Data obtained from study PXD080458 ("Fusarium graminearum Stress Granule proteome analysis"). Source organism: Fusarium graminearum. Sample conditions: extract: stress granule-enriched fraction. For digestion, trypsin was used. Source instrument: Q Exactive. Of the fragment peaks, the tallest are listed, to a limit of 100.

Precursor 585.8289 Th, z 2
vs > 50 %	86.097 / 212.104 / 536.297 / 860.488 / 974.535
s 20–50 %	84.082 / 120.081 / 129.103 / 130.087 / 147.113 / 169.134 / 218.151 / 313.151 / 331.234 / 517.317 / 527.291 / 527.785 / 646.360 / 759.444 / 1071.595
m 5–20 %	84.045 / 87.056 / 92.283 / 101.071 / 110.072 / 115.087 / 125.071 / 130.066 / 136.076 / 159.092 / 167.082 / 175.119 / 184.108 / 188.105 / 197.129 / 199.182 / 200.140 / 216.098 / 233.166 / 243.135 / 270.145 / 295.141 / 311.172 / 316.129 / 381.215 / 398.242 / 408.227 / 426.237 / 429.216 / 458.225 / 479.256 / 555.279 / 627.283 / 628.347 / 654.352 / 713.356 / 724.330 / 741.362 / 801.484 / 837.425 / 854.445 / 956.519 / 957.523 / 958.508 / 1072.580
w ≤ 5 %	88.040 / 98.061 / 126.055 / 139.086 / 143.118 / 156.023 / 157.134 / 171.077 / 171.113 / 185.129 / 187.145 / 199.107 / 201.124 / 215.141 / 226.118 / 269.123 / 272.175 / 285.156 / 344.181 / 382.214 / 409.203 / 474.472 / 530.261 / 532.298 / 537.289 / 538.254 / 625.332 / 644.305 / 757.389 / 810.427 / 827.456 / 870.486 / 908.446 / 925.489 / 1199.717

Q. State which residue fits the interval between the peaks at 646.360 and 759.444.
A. That is a gap of 113.084, so it matches leucine or isoleucine (L/I) (residue mass 113.084).

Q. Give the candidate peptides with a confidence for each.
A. VPNTLEWLAK
Est. probability: 99%

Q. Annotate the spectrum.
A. y1+ at 147.113 | y2+ at 218.151 | y3+ at 331.234 | y4+ at 517.317 | y5+ at 646.360 | y6+ at 759.444 | y7+ at 860.488 | y8+ at 974.535 | y9+ at 1071.595 | y9++ at 536.297 | b2+ at 197.129 | b3+ at 311.172 | b6+ at 654.352 | y1-H2O+ at 129.103 | y1-NH3+ at 130.087 | y2-H2O+ at 200.140 | y2-NH3+ at 201.124 | y5-H2O+ at 628.347 | y8-H2O+ at 956.519 | y8-NH3++ at 479.256 | y9-H2O++ at 527.291 | y9-NH3++ at 527.785 | a2+ at 169.134 | internal-LA-CO at 157.134 | internal-PN-CO at 184.108 | internal-LA at 185.129 | internal-TL-CO at 187.145 | internal-NT-CO at 188.105 | internal-PN at 212.104 | internal-TL at 215.141 | internal-NT at 216.098 | internal-LE at 243.135 | internal-PNT-H2O at 295.141 | internal-PNT at 313.151 | internal-EW at 316.129 | internal-TLE at 344.181 | internal-PNTL at 426.237 | internal-LEW at 429.216 | internal-NTLE at 458.225 | internal-TLEW at 530.261 | internal-PNTLE at 555.279 | internal-PNTLEW at 741.362 | imm(E-H2O) at 84.045 | imm(K-NH3) at 84.082 | imm(L/I) at 86.097 | imm(N) at 87.056 | imm(W) at 159.092

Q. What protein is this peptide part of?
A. Ferri-bacillibactin esterase BesA (FUG_LOCUS145291, A0A4E9DSY3, Gibberella zeae), residues 12 to 21; number of other genes with the same peptide: 1.

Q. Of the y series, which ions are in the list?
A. y1, y2, y3, y4, y5, y6, y7, y8 and y9.

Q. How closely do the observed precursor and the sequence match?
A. Compared with the calculated m/z (585.8295), the error amounts to -1.0 ppm.